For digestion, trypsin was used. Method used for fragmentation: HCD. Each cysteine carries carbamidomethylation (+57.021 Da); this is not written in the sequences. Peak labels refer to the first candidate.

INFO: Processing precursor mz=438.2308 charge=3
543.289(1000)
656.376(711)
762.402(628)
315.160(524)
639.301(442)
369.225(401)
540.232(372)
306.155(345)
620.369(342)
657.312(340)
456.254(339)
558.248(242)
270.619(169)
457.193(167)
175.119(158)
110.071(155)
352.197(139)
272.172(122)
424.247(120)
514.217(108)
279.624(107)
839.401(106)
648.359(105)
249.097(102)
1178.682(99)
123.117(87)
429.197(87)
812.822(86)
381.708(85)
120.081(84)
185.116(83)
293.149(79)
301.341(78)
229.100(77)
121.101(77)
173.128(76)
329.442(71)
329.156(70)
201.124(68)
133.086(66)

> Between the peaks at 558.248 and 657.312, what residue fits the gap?
Observed 99.064, residue mass 99.068, matched to valine (V).

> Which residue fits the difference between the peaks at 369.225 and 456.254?
The step is 87.029; serine (S) has residue mass 87.032 and matches it.

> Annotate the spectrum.
175.119 -> y1 | 272.172 -> y2 | 369.225 -> y3 | 185.116 -> y3^2 | 456.254 -> y4 | 543.289 -> y5 | 656.376 -> y6 | 249.097 -> b2 | 457.193 -> b4 | 229.100 -> b4^2 | 558.248 -> b5 | 279.624 -> b5^2 | 657.312 -> b6 | 329.156 -> b6^2 | 352.197 -> y3-NH3 | 540.232 -> b5-H2O | 270.619 -> b5-H2O^2 | 639.301 -> b6-H2O | 429.197 -> a4 | 173.128 -> internal TV-CO | 201.124 -> internal TV | 110.071 -> H immonium

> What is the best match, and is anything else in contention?
(pyro)-QHAHTVLSSPPR, probability 99%

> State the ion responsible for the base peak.
The identity of the m/z 543.289 peak is y5: the last 5 residues (SSPPR), charge 1+.